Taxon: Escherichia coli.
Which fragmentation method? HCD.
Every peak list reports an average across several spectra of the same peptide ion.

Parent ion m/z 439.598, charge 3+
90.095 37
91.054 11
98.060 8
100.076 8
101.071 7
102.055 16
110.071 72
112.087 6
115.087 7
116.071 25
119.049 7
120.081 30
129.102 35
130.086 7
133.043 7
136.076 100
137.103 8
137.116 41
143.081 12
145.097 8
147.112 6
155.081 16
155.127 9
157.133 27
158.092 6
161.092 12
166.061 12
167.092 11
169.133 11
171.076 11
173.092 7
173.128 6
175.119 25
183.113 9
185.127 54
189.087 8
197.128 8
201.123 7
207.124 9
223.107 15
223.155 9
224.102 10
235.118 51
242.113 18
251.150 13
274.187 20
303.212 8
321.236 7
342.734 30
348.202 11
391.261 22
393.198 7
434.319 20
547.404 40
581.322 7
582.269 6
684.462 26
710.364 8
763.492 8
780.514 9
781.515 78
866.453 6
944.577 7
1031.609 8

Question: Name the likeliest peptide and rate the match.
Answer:
1. IATSYPHLLK(+8.01)R(+10.01) (99%)

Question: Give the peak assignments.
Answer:
H immonium	110.071
Y immonium	136.076
int. AT-CO	145.097
int. AT-H2O	155.081
a2+	157.133
int. TS-CO	161.092
int. TS-H2O	171.076
int. AT	173.092
b2+	185.127
int. TS	189.087
int. PH-CO	207.124
int. HL-CO	223.155
int. PH	235.118
int. HL	251.150
y2+	321.236
y5++	342.734
int. PHL	348.202
y6++	391.261
y3+	434.319
y4+	547.404
y5+	684.462
y6+	781.515
y7+	944.577
y8+	1031.609

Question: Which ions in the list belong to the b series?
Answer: b2.

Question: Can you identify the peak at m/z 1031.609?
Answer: m/z: 1031.609 | Ion: y8+ | Description: the last 8 residues (SYPHLLKR), charge 1+

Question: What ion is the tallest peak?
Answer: mz=136.076; ion=Y immonium; description=the immonium ion of tyrosine

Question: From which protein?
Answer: ATP phosphoribosyltransferase (hisG, P60757), residues 127 to 137.